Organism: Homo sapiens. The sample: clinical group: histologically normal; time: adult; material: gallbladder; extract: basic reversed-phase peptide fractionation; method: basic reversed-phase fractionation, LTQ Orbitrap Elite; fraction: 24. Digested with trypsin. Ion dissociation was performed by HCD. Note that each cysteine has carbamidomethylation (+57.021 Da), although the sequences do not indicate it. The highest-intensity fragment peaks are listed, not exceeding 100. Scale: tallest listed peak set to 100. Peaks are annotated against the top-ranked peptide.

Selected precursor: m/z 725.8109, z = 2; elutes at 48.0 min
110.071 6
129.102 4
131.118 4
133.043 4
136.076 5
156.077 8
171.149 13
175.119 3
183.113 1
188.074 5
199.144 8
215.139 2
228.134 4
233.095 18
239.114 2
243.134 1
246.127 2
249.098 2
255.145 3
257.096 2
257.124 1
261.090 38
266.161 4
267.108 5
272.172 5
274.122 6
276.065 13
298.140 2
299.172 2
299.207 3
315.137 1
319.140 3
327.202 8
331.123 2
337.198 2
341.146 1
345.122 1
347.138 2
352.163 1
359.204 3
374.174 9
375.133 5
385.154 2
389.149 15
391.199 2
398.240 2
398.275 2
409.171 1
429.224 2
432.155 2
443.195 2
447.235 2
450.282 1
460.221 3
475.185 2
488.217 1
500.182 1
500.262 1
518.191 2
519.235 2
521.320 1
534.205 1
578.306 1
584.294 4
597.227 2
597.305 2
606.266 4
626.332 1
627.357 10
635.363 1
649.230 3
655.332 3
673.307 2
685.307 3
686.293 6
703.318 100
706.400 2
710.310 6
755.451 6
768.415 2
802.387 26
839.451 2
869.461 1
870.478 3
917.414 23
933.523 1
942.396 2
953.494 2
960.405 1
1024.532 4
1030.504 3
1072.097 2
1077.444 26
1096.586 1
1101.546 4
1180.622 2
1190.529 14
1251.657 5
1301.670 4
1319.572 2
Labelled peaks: 703.318 y6; 261.090 b2; 1077.444 y9; 802.387 y7; 917.414 y8; 233.095 a2; 389.149 internal LCD; 1190.529 y10; 276.065 internal CD; 374.174 b3; 686.293 y6-NH3; 274.122 internal LC; 272.172 y2; 375.133 internal CDV; 606.266 y5; 133.043 Imm-C(cam); 175.119 y1; 255.145 y2-NH3; 649.230 b5; 685.307 y6-H2O; 359.204 y3; 518.191 internal ELCD; 432.155 internal PSCS; 1319.572 y11; 519.235 y4; 246.127 internal LC-CO; 215.139 internal EL-CO; 345.122 internal PSC; 488.217 internal LCDV; 352.163 y6²⁺; 243.134 internal EL; 534.205 b4
Proposed sequence: MELCDVPSCSPR (confidence 0.99)
Modifications: only the fixed ones | Chemical formula: C57H95N17O21S3 | Calculated mass: 1449.6051 Da | Error: +1.5 ppm | Matched intensity: 63% | Source protein: Tyrosine-protein kinase transmembrane receptor ROR2 (ROR2, Q01974) | Protein's organism: Homo sapiens